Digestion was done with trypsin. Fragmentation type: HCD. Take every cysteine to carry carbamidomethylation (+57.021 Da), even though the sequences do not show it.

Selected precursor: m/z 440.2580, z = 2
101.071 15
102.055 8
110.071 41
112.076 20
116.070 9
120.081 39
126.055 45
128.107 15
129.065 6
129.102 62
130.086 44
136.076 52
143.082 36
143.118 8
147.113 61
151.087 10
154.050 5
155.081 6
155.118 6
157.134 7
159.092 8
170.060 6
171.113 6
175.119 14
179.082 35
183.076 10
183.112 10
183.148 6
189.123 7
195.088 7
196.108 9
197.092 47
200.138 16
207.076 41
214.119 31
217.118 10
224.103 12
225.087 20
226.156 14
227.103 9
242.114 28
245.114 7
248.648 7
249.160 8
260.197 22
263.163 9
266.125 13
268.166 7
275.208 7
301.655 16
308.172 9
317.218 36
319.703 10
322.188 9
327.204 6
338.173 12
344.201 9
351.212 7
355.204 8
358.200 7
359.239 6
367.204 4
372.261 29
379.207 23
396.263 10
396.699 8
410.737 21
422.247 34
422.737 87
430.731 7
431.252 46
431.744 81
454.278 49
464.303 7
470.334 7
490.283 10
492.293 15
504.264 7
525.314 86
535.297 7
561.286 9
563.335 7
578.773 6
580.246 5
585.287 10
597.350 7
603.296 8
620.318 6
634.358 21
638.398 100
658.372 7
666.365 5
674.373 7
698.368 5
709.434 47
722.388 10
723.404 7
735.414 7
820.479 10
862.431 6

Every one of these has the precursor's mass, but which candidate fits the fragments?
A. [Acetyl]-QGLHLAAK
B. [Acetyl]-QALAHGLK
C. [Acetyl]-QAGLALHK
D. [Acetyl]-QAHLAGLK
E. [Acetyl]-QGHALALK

[Acetyl]-QALAHGLK, candidate B. Matching the b and y ions to the spectrum gives 3 for A, 13 for B, 6 for C, 9 for D and 5 for E.

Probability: 0.99
Annotation: 638.40 is y6; 525.31 is y5; 431.74 is prec-NH3^2; 129.10 is y1-H2O; 147.11 is y1; 454.28 is y4; 709.43 is y7; 431.25 is prec-H2O^2; 130.09 is y1-NH3; 110.07 is imm(H); 317.22 is y3; 143.08 is a1; 214.12 is a2; 242.11 is b2; 379.21 is int. LAHG; 260.20 is y2; 225.09 is b2-NH3; 301.66 is b6-H2O^2; 101.07 is imm(Q); 266.13 is int. AHG; 338.17 is b3-NH3; 224.10 is b2-H2O; 319.70 is y6^2; 322.19 is int. LAH; 263.16 is y5^2; 308.17 is int. HGL; 603.30 is b6-NH3; 143.12 is int. GL-CO; 355.20 is b3; 195.09 is int. HG; 358.20 is b7-H2O^2; 171.11 is int. GL; 327.20 is a3; 620.32 is b6; 367.20 is b7^2